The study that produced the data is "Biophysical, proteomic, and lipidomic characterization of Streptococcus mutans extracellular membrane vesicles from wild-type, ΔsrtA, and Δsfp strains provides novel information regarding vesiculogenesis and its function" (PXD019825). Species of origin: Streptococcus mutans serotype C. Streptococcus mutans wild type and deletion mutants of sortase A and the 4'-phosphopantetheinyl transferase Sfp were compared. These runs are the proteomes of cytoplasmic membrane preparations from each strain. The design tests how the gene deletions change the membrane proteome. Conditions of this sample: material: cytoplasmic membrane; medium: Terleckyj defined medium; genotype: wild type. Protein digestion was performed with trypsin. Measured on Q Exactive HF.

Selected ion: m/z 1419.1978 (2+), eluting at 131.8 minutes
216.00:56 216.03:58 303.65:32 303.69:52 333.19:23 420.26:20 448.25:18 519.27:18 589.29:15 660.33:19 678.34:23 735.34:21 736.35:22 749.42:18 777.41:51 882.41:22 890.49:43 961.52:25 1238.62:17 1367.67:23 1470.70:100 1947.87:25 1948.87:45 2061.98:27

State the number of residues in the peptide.
23 residues long.

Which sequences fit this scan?
KGYVTEVLANYEPSLQYFSEWWK
Conf.: high, 99%
Alternatives: none close

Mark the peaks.
- y2, 333.19
- a4, 420.26
- b4, 448.25
- y3, 519.27
- internal-PSLQY, 589.29
- b6-18, 660.33
- b6, 678.34
- y5, 735.34
- internal-PSLQYF, 736.35
- a7, 749.42
- b7, 777.41
- y6, 882.41
- b8, 890.49
- b9, 961.52
- b11, 1238.62
- b12, 1367.67
- y11, 1470.70
- y15, 1947.87
- y15 isotope, 1948.87

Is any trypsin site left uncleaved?
Yes, 1; the enzyme did not cut after K1.

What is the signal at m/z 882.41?
m/z 882.41 is due to y6, that is, the last 6 residues (FSEWWK), charge 1+.

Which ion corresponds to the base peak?
m/z: 1470.70 | Ion: y11 | Description: the last 11 residues (PSLQYFSEWWK), charge 1+

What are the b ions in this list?
b4, b6, b7, b8, b9, b11 and b12.